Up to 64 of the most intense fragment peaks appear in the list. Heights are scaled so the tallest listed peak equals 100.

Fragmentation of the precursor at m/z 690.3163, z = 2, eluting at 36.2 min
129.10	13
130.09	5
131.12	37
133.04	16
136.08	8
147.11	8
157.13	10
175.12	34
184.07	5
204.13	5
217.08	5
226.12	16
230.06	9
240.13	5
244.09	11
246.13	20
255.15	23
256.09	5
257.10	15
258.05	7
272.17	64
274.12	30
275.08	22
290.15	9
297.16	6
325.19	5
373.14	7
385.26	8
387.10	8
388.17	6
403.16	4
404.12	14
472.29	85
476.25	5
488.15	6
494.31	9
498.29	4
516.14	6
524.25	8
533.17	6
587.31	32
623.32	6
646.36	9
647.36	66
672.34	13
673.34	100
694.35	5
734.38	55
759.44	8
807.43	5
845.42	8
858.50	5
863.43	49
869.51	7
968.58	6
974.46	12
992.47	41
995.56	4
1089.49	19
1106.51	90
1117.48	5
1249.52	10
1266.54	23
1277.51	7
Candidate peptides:
* IC(+57.02)NEEFDSIPR, 0.99
Mods: carbamidomethylation on C2 | Molecular formula: C58H90N16O21S | Calculated mass: 1378.6187 Da | Share of listed intensity explained: 59% | Cleavages seen: 10 of 10 | From protein: Caspase-1 (CASP1, P29466) | Protein's organism: Homo sapiens | Observed mass: 1378.618 Da | Order taken from the database: none
Peaks accounted for:
imm. C(cam) 133.04
y1 175.12
int NE 244.09
a2 246.13
y2-17 255.15
y2 272.17
b2 274.12
int C(+57.02)N 275.08
int NEE 373.14
y3 385.26
b3 388.17
int C(+57.02)NE 404.12
y4 472.29
int C(+57.02)NEE 533.17
y5 587.31
y6 734.38
y7-18 845.42
y7 863.43
y8-18 974.46
y8 992.47
y9-17 1089.49
y9 1106.51
y10-17 1249.52
y10 1266.54

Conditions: The sample was taken from Homo sapiens. Recorded for this sample: clinical group: histologically normal; time: adult; material: monocytes; extract: basic reversed-phase peptide fractionation; method: basic reversed-phase fractionation, LTQ Orbitrap Elite; fraction: 24. Method used for fragmentation: HCD.